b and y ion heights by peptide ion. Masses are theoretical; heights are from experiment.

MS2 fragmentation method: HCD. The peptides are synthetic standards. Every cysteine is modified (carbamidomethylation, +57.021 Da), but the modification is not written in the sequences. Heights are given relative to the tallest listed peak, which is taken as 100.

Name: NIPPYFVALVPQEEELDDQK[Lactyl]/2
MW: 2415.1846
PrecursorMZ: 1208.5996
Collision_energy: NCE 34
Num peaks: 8
228.134 23 b2
325.187 10 b3
1077.458 10 y8
1095.036 20 y18(2+)
1302.570 100 y10
1401.638 15 y11
1514.722 11 y12
1585.759 19 y13

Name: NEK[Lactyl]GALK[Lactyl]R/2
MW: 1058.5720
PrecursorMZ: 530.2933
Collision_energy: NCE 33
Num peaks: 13
175.119 12 y1
244.093 8 b2
375.235 9 y2
408.751 10 y6(2+)
444.209 14 b3
473.272 1 y7(2+)
488.319 15 y3
501.230 1 b4
559.356 14 y4
572.267 1 b5
616.378 100 y5
816.494 48 y6
945.536 2 y7

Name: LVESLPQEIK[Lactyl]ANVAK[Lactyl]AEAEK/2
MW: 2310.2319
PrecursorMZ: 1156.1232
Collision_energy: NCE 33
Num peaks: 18
147.113 21 y1
213.160 76 b2
342.202 33 b3
347.193 25 y3
429.234 65 b4
476.235 26 y4
542.318 20 b5
547.272 54 y5
747.388 53 y6
818.425 59 y7
885.468 73 y15(2+)
917.494 26 y8
1031.537 41 y9
1102.574 65 y10
1302.690 68 y11
1415.774 25 y12
1544.817 37 y13
1769.928 100 y15

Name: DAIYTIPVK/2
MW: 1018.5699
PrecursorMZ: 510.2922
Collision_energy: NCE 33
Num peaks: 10
147.113 30 y1
187.071 30 b2
246.181 10 y2
300.155 8 b3
343.234 100 y3
456.318 10 y4
463.219 1 b4
557.366 19 y5
720.429 55 y6
833.513 11 y7

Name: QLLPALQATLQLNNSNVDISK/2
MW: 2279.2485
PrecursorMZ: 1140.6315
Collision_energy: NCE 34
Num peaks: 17
147.113 44 y1
234.145 35 y2
242.150 100 b2
355.234 72 b3
462.256 36 y4
523.324 16 b5
675.367 12 y6
762.399 12 y7
876.442 9 y8
936.551 15 b9
990.485 42 y9
1103.569 40 y10
1231.628 16 y11
1344.712 28 y12
1445.759 19 y13
1516.797 23 y14
1926.029 11 y18

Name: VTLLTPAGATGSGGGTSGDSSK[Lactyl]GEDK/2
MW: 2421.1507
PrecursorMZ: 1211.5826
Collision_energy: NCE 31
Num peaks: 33
147.113 20 y1
201.123 6 b2
262.140 16 y2
314.207 65 b3
427.292 38 b4
448.204 28 y4
528.339 50 b5
625.392 4 b6
648.320 4 y5
696.429 7 b7
735.352 24 y6
749.319 4 y16(2+)
753.451 4 b8
822.384 29 y7
824.488 7 b9
937.411 15 y8
947.917 100 y21(2+)
994.432 6 y9
998.440 54 y22(2+)
1054.983 13 y23(2+)
1069.589 5 b12
1081.464 12 y10
1182.512 3 y11
1239.534 6 y12
1296.555 11 y13
1440.609 10 y15
1497.630 30 y16
1598.678 26 y17
1669.715 11 y18
1726.736 6 y19
1797.773 11 y20
1894.826 44 y21
1995.874 2 y22

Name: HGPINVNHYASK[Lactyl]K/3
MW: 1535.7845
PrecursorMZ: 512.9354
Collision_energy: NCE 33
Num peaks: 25
147.113 86 y1
195.088 97 b2
347.229 36 y2
403.214 45 y6(2+)
405.224 32 b4
434.261 43 y3
435.222 39 b8(2+)
460.235 13 y7(2+)
505.298 87 y4
516.754 14 b9(2+)
519.267 83 b5
552.273 14 b10(2+)
566.791 21 y9(2+)
595.789 11 b11(2+)
618.336 27 b6
668.361 100 y5
671.859 39 y11(2+)
700.370 67 y12(2+)
732.379 82 b7
805.420 43 y6
869.438 17 b8
919.463 36 y7
1018.532 8 y8
1132.575 19 y9
1245.659 9 y10

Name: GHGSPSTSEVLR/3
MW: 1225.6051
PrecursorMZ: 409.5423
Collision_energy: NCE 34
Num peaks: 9
175.119 100 y1
195.088 11 b2
252.109 10 b3
288.203 15 y2
339.141 12 b4
387.271 14 y3
516.314 9 y4
523.226 9 b6
603.346 15 y5

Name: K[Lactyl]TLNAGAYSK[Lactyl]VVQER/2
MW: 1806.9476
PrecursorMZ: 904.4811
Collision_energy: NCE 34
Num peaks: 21
175.119 16 y1
302.171 29 b2
304.162 6 y2
415.255 14 b3
432.220 18 y3
529.298 6 b4
531.289 22 y4
600.335 13 b5
630.357 16 y5
639.340 1 b11(2+)
640.336 3 y11(2+)
728.394 1 b7
830.473 11 y6
917.505 35 y7
1080.568 47 y8
1151.605 22 y9
1208.627 100 y10
1279.664 51 y11
1393.707 52 y12
1506.791 31 y13
1607.839 11 y14

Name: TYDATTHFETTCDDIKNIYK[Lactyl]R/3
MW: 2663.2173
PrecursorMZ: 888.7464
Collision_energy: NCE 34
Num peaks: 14
175.119 72 y1
265.118 30 b2
375.235 13 y2
380.145 40 b3
447.264 18 y6(2+)
503.806 13 y7(2+)
538.298 45 y3
651.382 25 y4
765.425 100 y5
893.520 55 y6
1006.604 24 y7
1066.448 18 b9
1121.631 23 y8
1236.658 14 y9

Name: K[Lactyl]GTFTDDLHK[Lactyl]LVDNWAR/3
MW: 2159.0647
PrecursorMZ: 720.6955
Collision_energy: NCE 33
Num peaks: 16
175.119 85 y1
180.100 11 b3(2+)
258.145 73 b2
359.193 36 b3
506.261 16 b4
546.278 56 y4
605.820 28 y9(2+)
661.305 24 y5
760.374 66 y6
827.913 54 y13(2+)
873.458 98 y7
901.447 22 y14(2+)
951.971 31 y15(2+)
980.482 41 y16(2+)
1073.574 100 y8
1210.633 52 y9

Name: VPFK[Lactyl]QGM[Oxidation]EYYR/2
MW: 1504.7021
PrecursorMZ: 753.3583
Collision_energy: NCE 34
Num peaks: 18
175.119 71 y1
197.128 51 b2
338.182 22 y2
344.197 19 b3
501.246 29 y3
544.313 23 b4
581.763 18 y8(2+)
630.288 16 y4
655.298 15 y9(2+)
703.824 97 y10(2+)
729.393 4 b6
777.324 8 y5
834.345 83 y6
962.404 100 y7
1005.471 4 b8
1162.520 86 y8
1309.588 64 y9
1406.641 14 y10

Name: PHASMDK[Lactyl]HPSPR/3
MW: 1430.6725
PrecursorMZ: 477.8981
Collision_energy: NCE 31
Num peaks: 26
175.119 10 y1
228.632 8 y4(2+)
235.119 55 b2
272.172 6 y2
297.161 7 y5(2+)
306.156 3 b3
359.204 7 y3
393.188 5 b4
397.219 20 y6(2+)
420.189 4 b7(2+)
454.733 4 y7(2+)
456.257 100 y4
488.719 4 b8(2+)
520.253 5 y8(2+)
563.769 11 y9(2+)
593.315 14 y5
599.288 31 y10(2+)
639.255 13 b6
667.817 10 y11(2+)
793.432 4 y6
839.372 6 b7
908.458 6 y7
976.431 2 b8
1039.499 2 y8
1126.531 2 y9
1197.568 1 y10

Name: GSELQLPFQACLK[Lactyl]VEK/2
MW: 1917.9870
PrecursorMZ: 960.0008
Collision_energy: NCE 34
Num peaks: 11
145.061 28 b2
147.113 42 y1
274.103 100 b3
276.155 19 y2
375.224 13 y3
387.187 64 b4
515.246 36 b5
575.340 63 y4
628.330 24 b6
688.424 31 y5
872.451 17 b8